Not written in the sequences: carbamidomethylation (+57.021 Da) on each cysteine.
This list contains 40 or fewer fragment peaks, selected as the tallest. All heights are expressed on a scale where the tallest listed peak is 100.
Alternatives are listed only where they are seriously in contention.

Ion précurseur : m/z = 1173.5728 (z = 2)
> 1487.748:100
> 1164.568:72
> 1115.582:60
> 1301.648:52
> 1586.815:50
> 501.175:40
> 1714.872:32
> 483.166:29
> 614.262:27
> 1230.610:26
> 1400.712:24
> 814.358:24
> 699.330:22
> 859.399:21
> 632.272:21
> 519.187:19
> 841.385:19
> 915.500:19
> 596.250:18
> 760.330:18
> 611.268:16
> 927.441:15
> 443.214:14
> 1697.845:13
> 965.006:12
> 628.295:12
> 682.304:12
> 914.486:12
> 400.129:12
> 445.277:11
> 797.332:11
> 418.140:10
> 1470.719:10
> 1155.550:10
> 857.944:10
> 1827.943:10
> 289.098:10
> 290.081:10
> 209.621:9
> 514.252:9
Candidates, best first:
1. Q[Deamidated]CQTLQVSVADAEQRGENALK (0.98)
Modifications: deamidation on Q1
Elemental formula: C95H160N30O37S
Calculated mass: 2345.1281 Da
Explained intensity: 78%
Protein: Keratin, type II cytoskeletal 4 (KRT4, P19013)
Protein positions: 375-395
Protein's organism: Homo sapiens
Neutral mass: 2345.131 Da
Peak labels: {"internal CQ": 289.098, "b2": 290.081, "b3-H2O": 400.129, "b3": 418.140, "y4": 445.277, "b4-H2O": 501.175, "b4": 519.187, "b5-H2O": 614.262, "b5": 632.272, "b6": 760.330, "b7-H2O": 841.385, "y16++": 857.944, "b7": 859.399, "y17++": 914.486, "y8": 915.500, "y18++": 965.006, "y10": 1115.582, "p-H2O++": 1164.568, "y11": 1230.610, "y12": 1301.648, "y13": 1400.712, "y14-NH3": 1470.719, "y14": 1487.748, "y15": 1586.815, "y16-NH3": 1697.845, "y16": 1714.872, "y17": 1827.943}

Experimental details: The biological source of the sample is Homo sapiens. The sample: material: stimulated saliva; extract: LysC and trypsin digest; method: nano-LC C18 reversed phase, Q Exactive HF, top12 DDA HCD. Protease for the digest: trypsin. Frag. method: HCD.